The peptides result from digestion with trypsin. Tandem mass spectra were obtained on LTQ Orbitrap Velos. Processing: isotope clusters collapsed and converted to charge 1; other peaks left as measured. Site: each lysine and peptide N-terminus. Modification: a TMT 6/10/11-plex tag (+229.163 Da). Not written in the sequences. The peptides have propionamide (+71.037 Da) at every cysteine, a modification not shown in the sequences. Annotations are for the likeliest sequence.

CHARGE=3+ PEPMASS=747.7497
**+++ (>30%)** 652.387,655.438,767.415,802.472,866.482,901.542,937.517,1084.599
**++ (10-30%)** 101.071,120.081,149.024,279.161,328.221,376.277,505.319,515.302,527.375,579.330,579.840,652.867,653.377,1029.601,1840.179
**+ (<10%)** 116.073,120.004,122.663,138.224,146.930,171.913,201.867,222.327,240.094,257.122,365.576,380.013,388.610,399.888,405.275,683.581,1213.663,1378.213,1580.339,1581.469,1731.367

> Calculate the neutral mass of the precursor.
It is 2240.227 Da, since (m/z − 1.00728) × 3 gives that value.

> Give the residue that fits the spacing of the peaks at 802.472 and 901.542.
With a residue mass of 99.068, valine (V) matches the gap of 99.070.

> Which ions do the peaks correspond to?
101.071 imm(Q), 120.081 imm(F), 376.277 y1, 505.319 y2, 527.375 b3, 652.387 y3, 655.438 b4, 767.415 y4, 802.472 b5, 866.482 y5, 901.542 b6, 937.517 y6, 1029.601 b7, 1084.599 y7

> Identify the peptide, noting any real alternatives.
- ALLQM(+15.99)VQQFAVDFEK (0.99)

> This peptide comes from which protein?
Dynamin-1 (Dnm1, P39053), residues 328 to 342; the same sequence is also encoded elsewhere (other genes: 1).

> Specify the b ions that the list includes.
b3, b4, b5, b6 and b7.